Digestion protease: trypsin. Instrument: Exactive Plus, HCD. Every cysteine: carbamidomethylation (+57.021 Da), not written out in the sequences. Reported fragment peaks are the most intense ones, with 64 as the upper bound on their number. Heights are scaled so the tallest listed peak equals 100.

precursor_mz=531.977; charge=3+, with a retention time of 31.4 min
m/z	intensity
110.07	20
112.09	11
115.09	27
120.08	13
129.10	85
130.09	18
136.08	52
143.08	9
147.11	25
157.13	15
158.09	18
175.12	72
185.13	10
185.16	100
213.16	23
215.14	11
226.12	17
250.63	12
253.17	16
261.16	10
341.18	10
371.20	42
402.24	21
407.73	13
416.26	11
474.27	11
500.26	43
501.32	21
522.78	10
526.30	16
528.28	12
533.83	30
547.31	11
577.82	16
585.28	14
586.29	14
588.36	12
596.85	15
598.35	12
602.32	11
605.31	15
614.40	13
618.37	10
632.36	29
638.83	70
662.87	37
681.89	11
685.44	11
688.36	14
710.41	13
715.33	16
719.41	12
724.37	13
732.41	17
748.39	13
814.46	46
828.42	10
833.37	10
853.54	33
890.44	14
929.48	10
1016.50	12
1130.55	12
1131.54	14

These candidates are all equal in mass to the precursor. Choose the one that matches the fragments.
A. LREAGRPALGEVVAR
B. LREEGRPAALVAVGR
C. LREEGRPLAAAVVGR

The answer is B. How many b and y ions match? 4 for A, 15 for B and 11 for C.

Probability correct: 0.99
Matched peaks: 112.09 immonium R-NH3 | 158.09 y1-NH3 | 175.12 y1 | 253.17 b2-NH3 | 371.20 b6++ | 402.24 y4 | 501.32 y5 | 526.30 p-NH3+++ | 528.28 b4 | 533.83 y11++ | 547.31 b10++ | 596.85 b11++ | 598.35 y12++ | 614.40 y6 | 632.36 b12++ | 662.87 y13++ | 681.89 b13++ | 685.44 y7 | 710.41 b14++ | 724.37 b6-NH3 | 732.41 y14-NH3++